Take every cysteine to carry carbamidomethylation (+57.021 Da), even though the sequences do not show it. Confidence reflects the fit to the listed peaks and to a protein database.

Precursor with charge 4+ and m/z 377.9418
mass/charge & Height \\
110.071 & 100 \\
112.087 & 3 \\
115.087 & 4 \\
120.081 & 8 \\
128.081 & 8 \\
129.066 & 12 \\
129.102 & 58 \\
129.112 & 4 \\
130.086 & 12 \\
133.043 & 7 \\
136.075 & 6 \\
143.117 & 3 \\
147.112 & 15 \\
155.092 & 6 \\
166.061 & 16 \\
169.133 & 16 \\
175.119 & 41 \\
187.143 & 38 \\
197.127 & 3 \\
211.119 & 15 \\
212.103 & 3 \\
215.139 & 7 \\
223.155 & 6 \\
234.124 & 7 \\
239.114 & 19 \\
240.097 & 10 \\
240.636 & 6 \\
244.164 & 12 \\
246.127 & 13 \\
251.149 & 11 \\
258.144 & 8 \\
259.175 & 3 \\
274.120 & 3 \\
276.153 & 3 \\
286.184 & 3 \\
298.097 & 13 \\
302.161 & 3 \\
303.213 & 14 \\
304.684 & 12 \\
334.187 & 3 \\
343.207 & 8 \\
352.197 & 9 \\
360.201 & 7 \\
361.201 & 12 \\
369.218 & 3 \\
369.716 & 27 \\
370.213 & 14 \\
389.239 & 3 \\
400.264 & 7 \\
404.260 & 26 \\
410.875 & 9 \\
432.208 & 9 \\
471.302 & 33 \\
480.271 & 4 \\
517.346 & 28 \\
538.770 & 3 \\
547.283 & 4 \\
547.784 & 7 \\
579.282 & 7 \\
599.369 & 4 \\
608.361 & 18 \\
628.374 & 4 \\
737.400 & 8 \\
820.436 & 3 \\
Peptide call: TIHCLM[Oxidation]EHARPK [0.99]
Molecular formula: C63H105N21O18S2
Precursor mass error: -0.5 ppm
Backbone bonds with an ion: 8 of 11
Measured neutral mass: 1507.738 Da
Residues whose order the peaks leave open: T1-I2, C4-M6
Annotation: 110.07 (imm. H), 112.09 (imm. R-17), 129.10 (y1-18), 129.11 (imm. R), 130.09 (y1-17), 133.04 (imm. C(cam)), 147.11 (y1), 187.14 (a2), 197.13 (b2-18), 215.14 (b2), 244.16 (y2), 304.68 (y5^2), 334.19 (b3-18), 352.20 (b3), 360.20 (y6-18^2), 400.26 (y3), 432.21 (y10^3), 471.30 (y4), 547.28 (y9-64^2), 579.28 (y9^2), 608.36 (y5), 737.40 (y6), 820.44 (y7-64)

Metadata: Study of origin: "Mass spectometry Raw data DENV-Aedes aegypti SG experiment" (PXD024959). Species listed for the study: Aedes aegypti and Dengue virus. For digestion, trypsin was used.